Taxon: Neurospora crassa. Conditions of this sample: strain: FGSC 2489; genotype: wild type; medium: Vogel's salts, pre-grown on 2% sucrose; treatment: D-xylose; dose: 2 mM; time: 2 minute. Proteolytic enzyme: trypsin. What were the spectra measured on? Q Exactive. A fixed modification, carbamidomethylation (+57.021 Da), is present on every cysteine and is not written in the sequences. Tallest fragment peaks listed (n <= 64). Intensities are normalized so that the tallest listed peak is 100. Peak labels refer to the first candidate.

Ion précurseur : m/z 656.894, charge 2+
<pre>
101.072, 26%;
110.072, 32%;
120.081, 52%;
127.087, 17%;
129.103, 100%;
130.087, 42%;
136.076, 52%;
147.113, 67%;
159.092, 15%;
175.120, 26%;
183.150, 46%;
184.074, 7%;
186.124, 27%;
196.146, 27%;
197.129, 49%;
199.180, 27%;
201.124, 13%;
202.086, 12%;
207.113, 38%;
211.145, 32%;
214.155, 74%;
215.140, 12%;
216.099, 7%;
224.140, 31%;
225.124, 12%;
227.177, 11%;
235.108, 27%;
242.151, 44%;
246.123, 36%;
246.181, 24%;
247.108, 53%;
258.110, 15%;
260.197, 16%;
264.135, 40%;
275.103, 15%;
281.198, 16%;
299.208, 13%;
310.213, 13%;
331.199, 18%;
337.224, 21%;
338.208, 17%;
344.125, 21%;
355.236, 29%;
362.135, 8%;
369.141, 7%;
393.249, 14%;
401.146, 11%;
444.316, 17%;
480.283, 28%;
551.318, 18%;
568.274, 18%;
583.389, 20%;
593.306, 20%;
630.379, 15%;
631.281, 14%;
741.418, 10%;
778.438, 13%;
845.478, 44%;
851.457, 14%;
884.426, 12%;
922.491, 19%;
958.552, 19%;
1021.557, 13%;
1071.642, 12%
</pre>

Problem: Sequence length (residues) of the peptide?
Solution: Peptide length = 12 residues.

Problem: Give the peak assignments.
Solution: y1 +K (147.113), y2 +I (260.197), y4 +AL (444.316), y6 +GE (630.379), y8 +SQ (845.478), y9 +L (958.552), y10 +L (1071.642), b2 +QL (242.151), b3 +L (355.236), y1-H2O (129.103), y1-NH3 (130.087), y7-NH3 (741.418), b2-H2O (224.140), b2-NH3 (225.124), b3-H2O (337.224), b3-NH3 (338.208), b8-H2O (851.457), b9-H2O (922.491), a1 (101.072), a2 (214.155), internal GEA (258.110)

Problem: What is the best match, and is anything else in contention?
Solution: QLLLSQGEALIK (99%)